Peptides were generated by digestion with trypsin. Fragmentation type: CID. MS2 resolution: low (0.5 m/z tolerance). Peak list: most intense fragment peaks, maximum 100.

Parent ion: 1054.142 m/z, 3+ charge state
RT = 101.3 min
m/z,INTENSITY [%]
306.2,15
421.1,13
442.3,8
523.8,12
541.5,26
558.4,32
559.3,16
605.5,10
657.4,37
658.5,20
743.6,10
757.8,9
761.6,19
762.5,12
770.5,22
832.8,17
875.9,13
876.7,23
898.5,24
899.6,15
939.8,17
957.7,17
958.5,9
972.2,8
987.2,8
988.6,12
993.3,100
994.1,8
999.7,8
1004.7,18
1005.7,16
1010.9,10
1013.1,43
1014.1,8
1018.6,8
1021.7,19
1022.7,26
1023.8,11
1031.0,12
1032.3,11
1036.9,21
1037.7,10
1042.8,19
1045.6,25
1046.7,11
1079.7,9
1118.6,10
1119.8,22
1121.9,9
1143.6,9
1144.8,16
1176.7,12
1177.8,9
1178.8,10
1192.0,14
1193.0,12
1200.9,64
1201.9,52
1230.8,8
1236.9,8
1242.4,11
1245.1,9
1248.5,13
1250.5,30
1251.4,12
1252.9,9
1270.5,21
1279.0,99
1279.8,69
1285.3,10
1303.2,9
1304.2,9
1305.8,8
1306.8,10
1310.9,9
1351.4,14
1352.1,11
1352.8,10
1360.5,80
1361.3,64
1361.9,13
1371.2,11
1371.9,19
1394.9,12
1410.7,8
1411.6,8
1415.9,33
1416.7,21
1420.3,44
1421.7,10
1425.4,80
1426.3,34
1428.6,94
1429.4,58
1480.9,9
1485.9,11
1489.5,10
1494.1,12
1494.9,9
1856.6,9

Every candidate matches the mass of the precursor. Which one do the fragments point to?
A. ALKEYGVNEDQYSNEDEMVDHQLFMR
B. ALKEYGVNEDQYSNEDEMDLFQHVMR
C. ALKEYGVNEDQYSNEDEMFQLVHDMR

ALKEYGVNEDQYSNEDEMFQLVHDMR, labeled C. The number of matched b and y ions is 24 for A, 24 for B and 30 for C.

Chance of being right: 99%
Annotation: 306.2 [y2] | 421.1 [y3] | 558.4 [y4] | 657.4 [y5] | 770.5 [y6] | 898.5 [y7] | 1045.6 [y8] | 1176.7 [y9] | 1305.8 [y10] | 832.8 [y13^2+] | 875.9 [y14^2+] | 957.7 [y15^2+] | 1021.7 [y16^2+] | 1143.6 [y18^2+] | 1200.9 [y19^2+] | 1250.5 [y20^2+] | 1279.0 [y21^2+] | 1360.5 [y22^2+] | 442.3 [b4] | 605.5 [b5] | 761.6 [b7] | 1004.7 [b9] | 1410.7 [b12] | 993.3 [b17^2+] | 1252.9 [b21^2+] | 1428.6 [b24^2+] | 1415.9 [y23-H2O^2+] | 743.6 [b7-H2O] | 1361.9 [b23-H2O^2+] | 559.3 [y4 13C] | 658.5 [y5 13C] | 899.6 [y7 13C] | 1046.7 [y8 13C] | 1177.8 [y9 13C] | 1411.6 [b12 13C]